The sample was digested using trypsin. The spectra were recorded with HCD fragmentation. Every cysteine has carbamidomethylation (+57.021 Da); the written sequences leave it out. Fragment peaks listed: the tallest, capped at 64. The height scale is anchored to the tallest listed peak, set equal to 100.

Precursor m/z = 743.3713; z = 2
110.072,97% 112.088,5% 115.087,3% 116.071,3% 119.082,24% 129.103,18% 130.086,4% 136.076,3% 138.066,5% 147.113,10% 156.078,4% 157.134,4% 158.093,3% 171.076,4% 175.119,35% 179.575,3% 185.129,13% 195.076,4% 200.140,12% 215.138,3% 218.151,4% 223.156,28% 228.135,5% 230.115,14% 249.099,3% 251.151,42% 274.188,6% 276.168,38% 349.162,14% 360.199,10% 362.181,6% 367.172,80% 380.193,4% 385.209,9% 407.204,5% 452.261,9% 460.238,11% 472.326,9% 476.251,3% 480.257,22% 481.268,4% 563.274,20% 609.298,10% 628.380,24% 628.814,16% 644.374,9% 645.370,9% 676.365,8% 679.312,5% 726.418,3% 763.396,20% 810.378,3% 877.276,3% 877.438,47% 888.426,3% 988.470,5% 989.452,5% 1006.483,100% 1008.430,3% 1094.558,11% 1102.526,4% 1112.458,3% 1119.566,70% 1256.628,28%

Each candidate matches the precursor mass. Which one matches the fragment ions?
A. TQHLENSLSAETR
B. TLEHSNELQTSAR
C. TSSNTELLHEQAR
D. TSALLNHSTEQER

Answer: A
For the b and y ions, the match counts are 17 for A, 2 for B, 1 for C and 1 for D.

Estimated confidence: firm
Peak labels:
* 110.072 = imm(H)
* 112.088 = imm(R-NH3)
* 158.093 = y1-NH3
* 175.119 = y1
* 223.156 = internal HL-CO
* 230.115 = b2
* 251.151 = internal HL
* 276.168 = y2
* 349.162 = b3-H2O
* 362.181 = b6²⁺
* 367.172 = b3
* 380.193 = internal HLE
* 452.261 = a4
* 476.251 = y4
* 480.257 = b4
* 563.274 = y5
* 609.298 = b5
* 628.814 = y11²⁺
* 676.365 = y6
* 763.396 = y7
* 810.378 = b7
* 877.438 = y8
* 988.470 = y9-H2O
* 989.452 = y9-NH3
* 1006.483 = y9
* 1102.526 = y10-NH3
* 1119.566 = y10
* 1256.628 = y11